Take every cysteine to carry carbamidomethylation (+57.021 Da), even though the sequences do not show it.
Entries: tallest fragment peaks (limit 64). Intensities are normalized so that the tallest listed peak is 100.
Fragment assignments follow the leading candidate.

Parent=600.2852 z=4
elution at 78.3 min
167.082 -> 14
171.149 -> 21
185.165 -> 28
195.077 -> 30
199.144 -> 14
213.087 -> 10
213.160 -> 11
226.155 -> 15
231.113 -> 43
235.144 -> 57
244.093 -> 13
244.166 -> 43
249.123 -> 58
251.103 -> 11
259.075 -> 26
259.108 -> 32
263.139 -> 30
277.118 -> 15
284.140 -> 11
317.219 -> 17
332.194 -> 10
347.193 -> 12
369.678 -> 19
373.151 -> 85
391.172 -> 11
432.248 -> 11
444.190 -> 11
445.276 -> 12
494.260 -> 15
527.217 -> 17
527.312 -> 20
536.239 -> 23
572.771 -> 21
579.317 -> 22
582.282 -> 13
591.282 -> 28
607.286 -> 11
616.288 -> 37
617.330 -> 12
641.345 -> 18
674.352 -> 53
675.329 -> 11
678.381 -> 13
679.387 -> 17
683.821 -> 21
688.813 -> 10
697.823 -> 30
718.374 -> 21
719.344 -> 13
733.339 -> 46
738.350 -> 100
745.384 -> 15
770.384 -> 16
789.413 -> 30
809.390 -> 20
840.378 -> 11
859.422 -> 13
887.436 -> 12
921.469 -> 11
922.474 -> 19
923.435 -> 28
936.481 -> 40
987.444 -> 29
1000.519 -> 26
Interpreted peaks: 244.17 = y2, 641.35 = y5, 770.38 = y6, 226.16 = b2, 572.77 = b10++, 616.29 = b11++, 697.82 = b12++, 733.34 = b13++, 607.29 = b11-H2O++, 688.81 = b12-H2O++
Rank 1: KPDNYRPGTDSYAYENPWPK
Reliability: 90%
Modified residues: none | Formula: C109H152N28O34 | Monoisotopic mass: 2397.1026 Da | Precursor error: +3.8 ppm | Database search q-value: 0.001 | Protein: NADH dehydrogenase [ubiquinone] 1 beta subcomplex subunit 11, mitochondrial (ndub-11, O44509) | Organism: Caenorhabditis elegans | Measured neutral mass: 2397.112 Da | Order not fixed by the main ion series: K1-P2, D3-D10, N16-W18, P19-K20
Another precursor seems to contribute: VYFATGDIGQK, charge 2, m/z 599.81; its peaks: 263.14 = b2, 332.19 = y3, 445.28 = y4, 718.37 = y7, 789.41 = y8, 936.48 = y9

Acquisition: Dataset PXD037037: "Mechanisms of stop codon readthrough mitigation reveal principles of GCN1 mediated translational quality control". The study's record names Caenorhabditis elegans and Homo sapiens. The digesting enzyme was trypsin. The spectra come from Q Exactive HF, and fragmentation was by HCD.